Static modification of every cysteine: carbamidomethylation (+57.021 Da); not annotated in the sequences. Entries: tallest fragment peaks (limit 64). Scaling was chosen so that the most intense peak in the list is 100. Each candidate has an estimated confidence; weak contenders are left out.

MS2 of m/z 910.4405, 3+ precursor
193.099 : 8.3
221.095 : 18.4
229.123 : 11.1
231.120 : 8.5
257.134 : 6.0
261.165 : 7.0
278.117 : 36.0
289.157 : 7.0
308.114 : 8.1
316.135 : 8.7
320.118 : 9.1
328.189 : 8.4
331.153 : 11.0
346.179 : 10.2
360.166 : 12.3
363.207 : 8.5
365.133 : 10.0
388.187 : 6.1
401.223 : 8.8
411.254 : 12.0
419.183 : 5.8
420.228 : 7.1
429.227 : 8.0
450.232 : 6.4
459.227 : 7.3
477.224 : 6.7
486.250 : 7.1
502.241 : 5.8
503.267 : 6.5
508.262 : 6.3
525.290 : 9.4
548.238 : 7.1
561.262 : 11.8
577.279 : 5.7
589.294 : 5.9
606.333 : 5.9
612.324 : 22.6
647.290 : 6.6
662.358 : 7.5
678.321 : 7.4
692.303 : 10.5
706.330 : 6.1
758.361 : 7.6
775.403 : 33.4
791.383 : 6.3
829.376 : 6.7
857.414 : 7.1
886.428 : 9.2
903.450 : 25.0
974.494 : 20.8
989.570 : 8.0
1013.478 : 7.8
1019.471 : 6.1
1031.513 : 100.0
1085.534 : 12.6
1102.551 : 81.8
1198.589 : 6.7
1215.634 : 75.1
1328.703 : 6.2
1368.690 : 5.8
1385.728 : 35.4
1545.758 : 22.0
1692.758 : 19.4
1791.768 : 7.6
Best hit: GYGLGMMVEVFCGILAGAQYSNHVR [almost certain]
Mods: only the fixed ones
Formula: C120H185N33O34S3
Monoisotopic mass: 2728.2924 Da
Explained intensity: 69%
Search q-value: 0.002
Source protein: Uncharacterized oxidoreductase YjmC-like (LOC115587339, A0A671UD72)
Position in protein: 237-261
Species: Sparus aurata
Labelled peaks: 411.254 (y3), 525.290 (y4), 612.324 (y5), 775.403 (y6), 903.450 (y7), 974.494 (y8), 1031.513 (y9), 1102.551 (y10), 1215.634 (y11), 1328.703 (y12), 1385.728 (y13), 1545.758 (y14), 221.095 (b2), 278.117 (b3), 508.262 (y4-NH3), 758.361 (y6-NH3), 886.428 (y7-NH3), 1013.478 (y9-H2O), 1085.534 (y10-NH3), 1198.589 (y11-NH3), 1368.690 (y13-NH3), 561.262 (b6-H2O), 692.303 (b7-H2O), 1019.471 (b10-H2O), 193.099 (a2), 231.120 (int MV), 328.189 (int VEV), 365.133 (int FCG), 419.183 (int GMMV)

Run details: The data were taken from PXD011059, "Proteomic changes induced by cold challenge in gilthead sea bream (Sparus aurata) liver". The sample material stems from Sparus aurata. Sample details: material: liver (pool of three fish); time: t1 (end of 4-week cooling to 11 °C); medium: experimental feed formulation; setting: recirculating aquaculture system tanks; extract: urea/thiourea/CHAPS protein extract, filter-aided tryptic digest. The proteins were cleaved with trypsin. MS/MS acquired on Q-Tof Ultima.